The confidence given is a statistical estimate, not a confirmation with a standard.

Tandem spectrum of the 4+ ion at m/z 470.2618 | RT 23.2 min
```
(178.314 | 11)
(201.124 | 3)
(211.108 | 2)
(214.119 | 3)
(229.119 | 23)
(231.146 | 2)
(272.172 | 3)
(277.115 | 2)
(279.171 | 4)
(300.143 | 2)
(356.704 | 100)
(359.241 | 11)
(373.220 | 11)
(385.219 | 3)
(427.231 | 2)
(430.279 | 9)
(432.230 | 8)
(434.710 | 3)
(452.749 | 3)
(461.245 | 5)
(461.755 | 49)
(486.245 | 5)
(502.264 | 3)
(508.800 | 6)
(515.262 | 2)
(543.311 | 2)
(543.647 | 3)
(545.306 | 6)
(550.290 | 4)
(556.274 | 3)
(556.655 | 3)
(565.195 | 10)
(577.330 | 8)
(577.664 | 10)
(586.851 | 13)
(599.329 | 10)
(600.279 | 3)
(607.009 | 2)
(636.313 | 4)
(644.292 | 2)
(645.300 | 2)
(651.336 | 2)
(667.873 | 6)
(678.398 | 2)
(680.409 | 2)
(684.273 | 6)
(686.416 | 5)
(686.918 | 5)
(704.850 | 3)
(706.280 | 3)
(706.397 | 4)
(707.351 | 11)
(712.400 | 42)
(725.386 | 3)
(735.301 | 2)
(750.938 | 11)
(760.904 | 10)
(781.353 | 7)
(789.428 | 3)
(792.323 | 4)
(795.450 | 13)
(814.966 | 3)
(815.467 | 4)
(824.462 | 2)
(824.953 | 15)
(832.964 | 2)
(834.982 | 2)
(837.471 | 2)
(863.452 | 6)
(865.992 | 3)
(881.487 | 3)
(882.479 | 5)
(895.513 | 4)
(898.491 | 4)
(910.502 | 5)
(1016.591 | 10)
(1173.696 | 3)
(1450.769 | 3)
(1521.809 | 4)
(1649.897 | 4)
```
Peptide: VNKADFPKVRAKEQTF
Probability: 99%
PTMs: none | Elemental formula: C85H136N24O24 | Calculated mass: 1877.0159 Da | Intensity explained: 33% | Cleavages seen: 12 of 15 | Neutral mass: 1877.018 Da
Interpreted peaks: b2 = 214.119, c2 = 231.146, c3 = 359.241, c4 = 430.279, z7 2+ = 432.230, c9 2+ = 508.800, c14 3+ = 543.647, c5 = 545.306, c15 3+ = 577.330, c15 3+ M+1 = 577.664, c10 2+ = 586.851, z5 = 636.313, z11 2+ = 667.873, c12 2+ = 686.416, c12 2+ M+1 = 686.918, z6 = 707.351, z12 2+ = 725.386, c13 2+ = 750.938, z13 2+ = 760.904, c7 = 789.428, c14 2+ = 814.966, c14 2+ M+1 = 815.467, z14 2+ = 824.953, y14 2+ = 832.964, z7 = 863.452, b8-H2O = 882.479, c9 = 1016.591, z12+H = 1450.769, z13+H = 1521.809, z14+H = 1649.897

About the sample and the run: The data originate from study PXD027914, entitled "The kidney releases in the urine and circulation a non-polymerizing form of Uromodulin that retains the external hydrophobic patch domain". The sample derives from Homo sapiens. Sample conditions: method: Orbitrap Fusion Lumos, chymotrypsin digest, EThcD. Proteolysis: chymotrypsin. Note that fragmentation was by EThcD.